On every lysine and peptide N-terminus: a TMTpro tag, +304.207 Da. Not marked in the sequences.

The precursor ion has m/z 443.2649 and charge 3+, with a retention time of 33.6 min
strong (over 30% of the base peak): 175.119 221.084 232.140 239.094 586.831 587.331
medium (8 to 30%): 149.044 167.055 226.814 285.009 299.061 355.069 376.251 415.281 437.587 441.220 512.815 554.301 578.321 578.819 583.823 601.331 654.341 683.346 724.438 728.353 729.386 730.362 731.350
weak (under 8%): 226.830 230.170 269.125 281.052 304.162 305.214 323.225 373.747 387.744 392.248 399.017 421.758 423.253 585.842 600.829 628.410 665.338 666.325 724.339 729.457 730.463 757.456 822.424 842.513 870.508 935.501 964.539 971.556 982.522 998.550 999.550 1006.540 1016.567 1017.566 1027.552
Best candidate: ALREIHER
Confidence in the match: very high, 99%
Modifications: only the fixed ones
Molecular formula: C51[13C]7H99N17[15N]2O16
Theoretical neutral mass: 1326.7693 Da
Precursor error: +2.7 ppm
Explained intensity: 18%
Neutral mass: 1326.773 Da
Stretches of unproven order: L2-R3
Fragment matches:
175.119  y1
683.346  y5
512.815  b6++
437.587  prec-NH3+++
441.220  y3
554.301  y4
376.251  b1
935.501  y7-NH3
305.214  tag ion
304.162  y2
757.456  b4-NH3
323.225  b3++
822.424  y6-NH3
665.338  y5-H2O
387.744  b4++
628.410  b3-NH3
666.325  y5-NH3

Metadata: Proteins were digested with trypsin. Acquired on Orbitrap Fusion Lumos.